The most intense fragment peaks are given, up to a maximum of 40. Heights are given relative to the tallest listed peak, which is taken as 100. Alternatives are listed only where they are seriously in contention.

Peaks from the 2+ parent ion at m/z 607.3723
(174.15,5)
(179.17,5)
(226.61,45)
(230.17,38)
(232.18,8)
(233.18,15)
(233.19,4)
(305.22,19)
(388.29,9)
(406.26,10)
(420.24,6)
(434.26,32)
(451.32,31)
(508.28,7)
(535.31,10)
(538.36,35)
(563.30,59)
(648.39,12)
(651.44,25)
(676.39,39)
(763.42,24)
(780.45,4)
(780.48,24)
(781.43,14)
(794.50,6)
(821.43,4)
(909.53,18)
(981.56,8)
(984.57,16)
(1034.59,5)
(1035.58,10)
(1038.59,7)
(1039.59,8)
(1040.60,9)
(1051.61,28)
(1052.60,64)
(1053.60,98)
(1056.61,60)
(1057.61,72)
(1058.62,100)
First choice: [+304.2071]-EEILHLR [good]
Modifications: a TMTpro tag on the N-terminus; Calculated mass: 1212.7151 Da; Error: +12.3 ppm; Intensity explained: 28%; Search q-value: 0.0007; Source protein: Huntingtin-associated protein 1 (Hap1, O35668); Protein positions: 193-199; Organism: Mus musculus
Fragment matches:
  563.30 b2
  676.39 b3
  538.36 y4
  434.26 b1
  651.44 y5
  780.48 y6
  305.22 tag ion
  648.39 a3
  406.26 a1
  535.31 a2
  1040.60 b6 iso1
  1039.59 b6

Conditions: Taxonomy: Mus musculus. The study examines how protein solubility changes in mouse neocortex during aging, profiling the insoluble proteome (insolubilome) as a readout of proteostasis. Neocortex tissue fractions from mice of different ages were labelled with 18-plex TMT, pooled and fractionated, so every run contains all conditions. Sample details: run type: fraction series; material: neocortex; fraction: basic pH fraction 54. The peptides result from digestion with trypsin. Note that the data were acquired on Orbitrap Exploris 480 with HCD fragmentation.